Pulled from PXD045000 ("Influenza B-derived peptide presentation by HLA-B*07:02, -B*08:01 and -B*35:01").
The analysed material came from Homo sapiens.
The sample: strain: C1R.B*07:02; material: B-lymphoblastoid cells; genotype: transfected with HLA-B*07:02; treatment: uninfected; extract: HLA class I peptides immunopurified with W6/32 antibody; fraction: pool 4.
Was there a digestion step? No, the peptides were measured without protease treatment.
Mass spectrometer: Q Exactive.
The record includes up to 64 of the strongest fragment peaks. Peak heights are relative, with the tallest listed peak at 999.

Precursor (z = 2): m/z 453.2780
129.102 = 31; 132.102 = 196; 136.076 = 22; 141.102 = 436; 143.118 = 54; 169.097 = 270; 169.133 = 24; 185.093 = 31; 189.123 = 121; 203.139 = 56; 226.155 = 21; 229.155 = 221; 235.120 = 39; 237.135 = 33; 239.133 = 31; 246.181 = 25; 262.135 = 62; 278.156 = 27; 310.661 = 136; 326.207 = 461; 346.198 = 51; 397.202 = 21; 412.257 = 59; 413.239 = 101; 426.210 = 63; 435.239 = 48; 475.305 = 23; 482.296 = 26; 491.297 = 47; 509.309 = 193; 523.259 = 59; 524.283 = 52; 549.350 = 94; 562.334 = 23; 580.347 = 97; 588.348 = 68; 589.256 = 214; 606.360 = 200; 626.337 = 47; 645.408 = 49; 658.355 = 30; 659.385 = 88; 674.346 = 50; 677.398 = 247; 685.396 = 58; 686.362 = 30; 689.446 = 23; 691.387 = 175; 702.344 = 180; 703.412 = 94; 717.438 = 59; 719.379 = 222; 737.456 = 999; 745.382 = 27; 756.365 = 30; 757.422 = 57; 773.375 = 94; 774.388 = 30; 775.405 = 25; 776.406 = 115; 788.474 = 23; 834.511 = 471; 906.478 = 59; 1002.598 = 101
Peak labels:
  132.102 y1
  229.155 y2
  326.207 y3
  413.239 y4
  737.456 y7
  834.511 y8
  169.097 b2
  580.347 b6
  677.398 b7
  475.305 b5-H2O
  562.334 b6-H2O
  659.385 b7-H2O
  757.422 b8-NH3
  141.102 a2
  185.093 int SP
  226.155 int PK
  412.257 int PKVS
  509.309 int PPKVS
  606.360 int PPKVSP
Rank 1: APPKVSPPL
Estimated confidence: confident, 99%
PTMs: none
Calculated monoisotopic mass: 904.5382 Da
Precursor mass error: +3.6 ppm
Matched intensity: 59%
Taxon: Homo sapiens
Neutral mass: 904.541 Da